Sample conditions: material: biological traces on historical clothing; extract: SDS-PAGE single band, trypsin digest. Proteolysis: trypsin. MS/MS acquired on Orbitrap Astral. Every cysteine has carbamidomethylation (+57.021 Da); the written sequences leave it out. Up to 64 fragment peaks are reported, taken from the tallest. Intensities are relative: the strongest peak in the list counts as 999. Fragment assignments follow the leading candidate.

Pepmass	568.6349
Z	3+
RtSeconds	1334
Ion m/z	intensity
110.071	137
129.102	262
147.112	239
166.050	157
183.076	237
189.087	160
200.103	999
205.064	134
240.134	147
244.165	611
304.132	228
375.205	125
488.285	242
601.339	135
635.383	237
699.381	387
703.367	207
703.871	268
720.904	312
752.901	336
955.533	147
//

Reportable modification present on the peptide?
Yes, it is modified: oxidation on M5.

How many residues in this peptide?
It has 15 residues.

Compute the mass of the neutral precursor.
That works out to 1702.883 Da: (m/z − 1.00728) × 3.

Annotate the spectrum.
147.11 is y1; 244.17 is y2; 488.29 is y4; 699.38 is y6; 955.53 is y8; 601.34 is y10 2+; 703.37 is y12 2+; 752.90 is y13 2+; 200.10 is b2; 129.10 is y1-H2O; 720.90 is y13-CH4SO 2+; 183.08 is b2-NH3; 205.06 is int(GM[Oxidation]); 304.13 is int(VGM[Oxidation]); 703.87 is y12 2+ iso1

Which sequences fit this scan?
AQVGM[Oxidation]VFQKPNPFPK
Reliability: very strong

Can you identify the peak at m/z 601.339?
The peak at m/z 601.339 is y10 2+: the last 10 residues (VFQKPNPFPK), charge 2+.

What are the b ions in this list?
b2.

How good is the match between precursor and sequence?
A theoretical m/z of 568.6361 puts the error at -2.1 ppm.